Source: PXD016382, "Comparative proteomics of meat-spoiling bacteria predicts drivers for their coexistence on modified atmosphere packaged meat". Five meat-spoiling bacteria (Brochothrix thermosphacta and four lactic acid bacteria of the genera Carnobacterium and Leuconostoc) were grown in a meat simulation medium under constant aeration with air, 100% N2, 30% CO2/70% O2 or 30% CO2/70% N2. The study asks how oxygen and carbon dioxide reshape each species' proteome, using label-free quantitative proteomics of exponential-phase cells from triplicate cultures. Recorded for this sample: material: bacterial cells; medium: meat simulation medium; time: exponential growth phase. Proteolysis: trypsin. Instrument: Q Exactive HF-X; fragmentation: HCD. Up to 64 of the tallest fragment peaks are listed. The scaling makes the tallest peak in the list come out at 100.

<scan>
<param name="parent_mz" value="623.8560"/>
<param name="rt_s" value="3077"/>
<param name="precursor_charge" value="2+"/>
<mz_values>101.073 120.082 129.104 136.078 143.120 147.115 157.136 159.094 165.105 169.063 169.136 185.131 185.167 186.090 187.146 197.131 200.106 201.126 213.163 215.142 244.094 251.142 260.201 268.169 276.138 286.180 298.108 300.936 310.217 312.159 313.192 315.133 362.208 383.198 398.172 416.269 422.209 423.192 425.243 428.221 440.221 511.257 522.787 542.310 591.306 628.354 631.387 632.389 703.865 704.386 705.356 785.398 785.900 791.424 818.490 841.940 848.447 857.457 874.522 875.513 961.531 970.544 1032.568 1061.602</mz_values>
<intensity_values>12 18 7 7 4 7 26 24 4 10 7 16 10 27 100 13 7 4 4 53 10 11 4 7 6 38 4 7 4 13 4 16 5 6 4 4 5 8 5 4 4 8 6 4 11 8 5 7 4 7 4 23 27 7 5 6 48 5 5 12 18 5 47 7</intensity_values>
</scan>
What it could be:
#1 TIAIGSISDELK: 0.99
Formula: C54H95N13O20
Matched intensity: 51%
Cleavages seen: 8 of 11
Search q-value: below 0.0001
Observed mass: 1245.697 Da
Order taken from the database: T1-I2, S8-E10
Assignments: 129.104 -> y1-H2O, 147.115 -> y1, 157.136 -> int(IA-CO), 185.131 -> int(IA), 187.146 -> a2, 197.131 -> b2-H2O, 201.126 -> int(SI), 215.142 -> b2, 260.201 -> y2, 268.169 -> b3-H2O, 286.180 -> b3, 591.306 -> y5, 704.386 -> y6, 791.424 -> y7, 848.447 -> y8, 961.531 -> y9, 1032.568 -> y10